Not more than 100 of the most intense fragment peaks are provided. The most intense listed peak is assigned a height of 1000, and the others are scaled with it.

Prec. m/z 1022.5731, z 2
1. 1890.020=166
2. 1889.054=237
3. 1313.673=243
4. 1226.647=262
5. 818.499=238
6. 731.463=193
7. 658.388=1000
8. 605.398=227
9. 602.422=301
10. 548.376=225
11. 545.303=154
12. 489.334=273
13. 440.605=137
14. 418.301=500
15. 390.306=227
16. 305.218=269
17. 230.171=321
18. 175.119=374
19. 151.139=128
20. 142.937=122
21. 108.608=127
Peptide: (+304.21)-LALESPEVQDLQLER - secure, 99%
Mods: a TMTpro tag on the N-terminus
Elemental formula: C83[13C]7H151N21[15N]2O30
Calculated mass: 2043.1173 Da
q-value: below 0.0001
Protein match: Vacuolar protein sorting-associated protein 37C (Vps37c, Q8R105)
Taxon: Mus musculus
Measured neutral mass: 2043.132 Da
Peak assignments: y1 = 175.119 | whole tag = 305.218 | a1 = 390.306 | b1 = 418.301 | b2 = 489.334 | y4 = 545.303 | b3 = 602.422 | y5 = 658.388 | b4 = 731.463 | b5 = 818.499 | y10 = 1226.647 | y11 = 1313.673

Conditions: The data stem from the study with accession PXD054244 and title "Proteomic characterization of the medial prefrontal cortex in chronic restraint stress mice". The sample analysed here came from Mus musculus. Experimental condition: material: medial prefrontal cortex. The proteins had been digested by trypsin. Instrument of acquisition: Orbitrap Fusion Lumos.